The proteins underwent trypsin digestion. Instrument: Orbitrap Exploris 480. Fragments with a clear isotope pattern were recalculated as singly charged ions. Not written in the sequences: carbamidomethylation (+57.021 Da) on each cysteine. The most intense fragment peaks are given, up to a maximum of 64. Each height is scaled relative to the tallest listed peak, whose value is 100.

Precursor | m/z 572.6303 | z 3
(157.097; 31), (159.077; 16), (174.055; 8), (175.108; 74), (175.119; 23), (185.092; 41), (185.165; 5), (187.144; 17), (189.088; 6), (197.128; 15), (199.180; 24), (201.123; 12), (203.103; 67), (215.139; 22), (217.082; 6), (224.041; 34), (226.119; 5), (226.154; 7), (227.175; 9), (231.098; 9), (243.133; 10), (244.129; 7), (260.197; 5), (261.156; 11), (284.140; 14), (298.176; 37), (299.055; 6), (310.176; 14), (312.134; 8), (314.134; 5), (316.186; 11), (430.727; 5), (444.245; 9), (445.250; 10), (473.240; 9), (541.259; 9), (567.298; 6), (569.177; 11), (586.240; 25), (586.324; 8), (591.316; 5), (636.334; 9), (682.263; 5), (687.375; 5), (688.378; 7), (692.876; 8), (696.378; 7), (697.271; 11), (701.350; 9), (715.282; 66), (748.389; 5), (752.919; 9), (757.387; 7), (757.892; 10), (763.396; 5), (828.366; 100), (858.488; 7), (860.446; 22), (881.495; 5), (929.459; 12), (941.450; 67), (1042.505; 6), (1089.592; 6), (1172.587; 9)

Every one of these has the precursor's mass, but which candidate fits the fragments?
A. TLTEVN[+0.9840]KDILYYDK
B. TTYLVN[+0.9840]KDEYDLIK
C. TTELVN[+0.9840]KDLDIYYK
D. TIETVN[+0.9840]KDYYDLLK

Pick C, TTELVN[+0.9840]KDLDIYYK. How many b and y ions does each candidate match? 6 for A, 4 for B, 10 for C and 6 for D.

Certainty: very strong, 99%
Peaks accounted for:
310.176 → y2
473.240 → y3
586.324 → y4
701.350 → y5
929.459 → y7
1172.587 → y9
636.334 → y10++
692.876 → y11++
757.387 → y12++
203.103 → b2
748.389 → y12-H2O++
185.092 → b2-H2O
314.134 → b3-H2O
175.108 → a2
757.892 → y12++ isotope